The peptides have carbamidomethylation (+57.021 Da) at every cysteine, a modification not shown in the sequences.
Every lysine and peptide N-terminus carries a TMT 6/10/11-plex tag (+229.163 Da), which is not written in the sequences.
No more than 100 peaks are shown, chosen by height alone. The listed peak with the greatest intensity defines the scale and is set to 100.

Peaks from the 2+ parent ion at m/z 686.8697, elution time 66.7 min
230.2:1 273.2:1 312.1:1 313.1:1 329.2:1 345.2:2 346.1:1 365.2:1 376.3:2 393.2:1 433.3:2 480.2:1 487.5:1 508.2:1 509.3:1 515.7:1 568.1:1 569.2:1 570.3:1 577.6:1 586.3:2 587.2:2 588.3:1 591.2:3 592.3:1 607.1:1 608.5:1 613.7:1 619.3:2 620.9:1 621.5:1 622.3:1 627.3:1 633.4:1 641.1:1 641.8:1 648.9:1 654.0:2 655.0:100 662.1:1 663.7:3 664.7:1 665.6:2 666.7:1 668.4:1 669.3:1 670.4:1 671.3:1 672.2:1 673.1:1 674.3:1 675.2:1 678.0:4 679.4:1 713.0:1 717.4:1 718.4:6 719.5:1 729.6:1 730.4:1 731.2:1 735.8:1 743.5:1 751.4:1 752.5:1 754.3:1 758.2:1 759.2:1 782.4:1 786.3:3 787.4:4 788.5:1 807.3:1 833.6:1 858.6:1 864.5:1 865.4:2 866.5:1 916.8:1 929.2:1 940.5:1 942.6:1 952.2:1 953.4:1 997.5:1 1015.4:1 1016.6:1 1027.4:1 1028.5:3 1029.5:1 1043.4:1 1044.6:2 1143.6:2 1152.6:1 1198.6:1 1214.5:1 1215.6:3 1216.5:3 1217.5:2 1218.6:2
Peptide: YM(+15.99)DVWGK
How sure: highly likely
Chemical formula: C58[13C]8H99N11[15N]2O16S
Calculated monoisotopic mass: 1371.7263 Da
Mass error: -1.0 ppm
Explained intensity: 6%
Backbone bonds with an ion: 2 of 6
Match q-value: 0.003
From protein: Immunoglobulin mu heavy chain (P0DOX6)
Protein's organism: Homo sapiens
Termini: one end was not made by the enzyme
Peak identities:
m/z 619.3: y3
m/z 718.4: y4
m/z 678.0: parent-18(2+)
m/z 719.5: y4+i

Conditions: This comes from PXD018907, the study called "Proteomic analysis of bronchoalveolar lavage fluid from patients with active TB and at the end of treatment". Source species: Homo sapiens. Recorded for this sample: material: bronchoalveolar lavage fluid supernatant; mixed groups: active TB pretreatment and end of treatment in one TMT set; extract: albumin and IgG depleted, C18 StageTip fractionated peptides; fraction: fraction 6. The digest was prepared with trypsin. The mass spectrometer used was Orbitrap Fusion Lumos, with CID as the fragmentation method. Fragment masses are of low resolution, good to about 0.5 m/z.